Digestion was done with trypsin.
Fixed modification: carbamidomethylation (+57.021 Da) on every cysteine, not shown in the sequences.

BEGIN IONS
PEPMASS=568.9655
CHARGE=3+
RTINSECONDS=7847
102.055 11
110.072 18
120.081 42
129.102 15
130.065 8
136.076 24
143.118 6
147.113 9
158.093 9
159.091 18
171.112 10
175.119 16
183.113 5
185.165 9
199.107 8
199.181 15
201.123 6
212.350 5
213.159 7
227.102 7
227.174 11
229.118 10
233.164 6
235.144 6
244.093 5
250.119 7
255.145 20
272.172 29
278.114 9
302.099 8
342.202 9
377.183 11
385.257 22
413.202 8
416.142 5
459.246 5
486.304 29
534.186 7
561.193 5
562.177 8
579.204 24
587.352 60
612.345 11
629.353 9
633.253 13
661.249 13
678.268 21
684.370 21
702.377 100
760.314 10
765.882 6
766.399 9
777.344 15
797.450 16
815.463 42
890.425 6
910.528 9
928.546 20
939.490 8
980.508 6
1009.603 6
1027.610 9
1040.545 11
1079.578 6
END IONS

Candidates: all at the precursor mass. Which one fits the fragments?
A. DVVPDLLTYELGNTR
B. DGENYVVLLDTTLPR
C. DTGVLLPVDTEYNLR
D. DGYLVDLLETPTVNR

The answer is B, DGENYVVLLDTTLPR. A count of matched b and y ions gives 1 for A, 15 for B, 1 for C and 1 for D.

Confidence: high, 99%
Peak assignments: Imm-E = 102.055, Imm-Y = 136.076, y1-NH3+ = 158.093, y1+ = 175.119, VL-CO internal = 185.165, LL-CO internal = 199.181, LD-CO internal = 201.123, VL internal = 213.159, LL internal = 227.174, LD internal = 229.118, y4-NH3++ = 235.144, EN internal = 244.093, NY-CO internal = 250.119, y2-NH3+ = 255.145, y2+ = 272.172, NY internal = 278.114, b3+ = 302.099, LLD internal = 342.202, NYV internal = 377.183, y3+ = 385.257, b4+ = 416.142, y4+ = 486.304, b5-H2O+ = 561.193, b5-NH3+ = 562.177, b5+ = 579.204, y5+ = 587.352, b6-NH3+ = 661.249, b6+ = 678.268, y6-H2O+ = 684.370, y6+ = 702.377, b7-NH3+ = 760.314, b7+ = 777.344, y7-H2O+ = 797.450, y7+ = 815.463, b8+ = 890.425, y8-H2O+ = 910.528, y8+ = 928.546, y9-H2O+ = 1009.603, y9+ = 1027.610